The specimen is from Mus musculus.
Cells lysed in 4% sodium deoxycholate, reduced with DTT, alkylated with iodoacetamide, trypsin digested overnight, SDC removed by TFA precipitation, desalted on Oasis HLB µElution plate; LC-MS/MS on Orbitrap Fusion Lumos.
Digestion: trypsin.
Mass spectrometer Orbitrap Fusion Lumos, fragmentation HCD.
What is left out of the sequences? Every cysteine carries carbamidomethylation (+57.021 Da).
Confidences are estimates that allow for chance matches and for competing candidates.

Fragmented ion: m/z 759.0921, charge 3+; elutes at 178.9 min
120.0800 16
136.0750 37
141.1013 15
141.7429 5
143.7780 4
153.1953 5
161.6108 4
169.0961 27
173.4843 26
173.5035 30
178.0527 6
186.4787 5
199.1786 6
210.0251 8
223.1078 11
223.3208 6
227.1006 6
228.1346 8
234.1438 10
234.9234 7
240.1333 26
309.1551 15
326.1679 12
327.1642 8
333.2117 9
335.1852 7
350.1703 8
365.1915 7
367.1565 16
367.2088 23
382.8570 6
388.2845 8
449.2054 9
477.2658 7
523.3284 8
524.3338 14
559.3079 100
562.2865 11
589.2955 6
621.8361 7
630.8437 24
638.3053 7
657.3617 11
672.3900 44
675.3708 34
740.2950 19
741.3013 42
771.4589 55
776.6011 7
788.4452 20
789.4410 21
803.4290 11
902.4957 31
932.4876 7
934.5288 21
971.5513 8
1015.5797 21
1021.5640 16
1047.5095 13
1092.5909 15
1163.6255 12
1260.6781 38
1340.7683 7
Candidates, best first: {"AGVPTSYLLIPAASYVLPEVSK": "99%"}
PTMs: none
Monoisotopic mass: 2274.2511 Da
Intensity explained: 60%
Bonds covered: 12 of 21
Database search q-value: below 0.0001
Protein match: Translation initiation factor eIF2B subunit delta (Eif2b4, Q61749)
Protein's organism: Mus musculus
Measured neutral mass: 2274.254 Da
Ion assignments: y2 (234.1438) | y3 (333.2117) | y5 (559.3079) | y6 (672.3900) | y7 (771.4589) | y8 (934.5288) | y9 (1021.5640) | y10 (1092.5909) | y11 (1163.6255) | y12 (1260.6781) | y12(2+) (630.8437) | b3 (228.1346) | b9 (902.4957) | b10 (1015.5797) | y12-H2O(2+) (621.8361) | internal-PA-CO (141.1013) | internal-PA (169.0961) | internal-PE (227.1006) | internal-PAA (240.1333) | internal-PEV (326.1679) | internal-PAAS (327.1642) | internal-SYV (350.1703) | internal-PTSY (449.2054) | internal-SYLL (477.2658) | internal-PTSYL (562.2865) | internal-PAASYV (589.2955) | internal-PTSYLL (675.3708) | imm. Y (136.0750)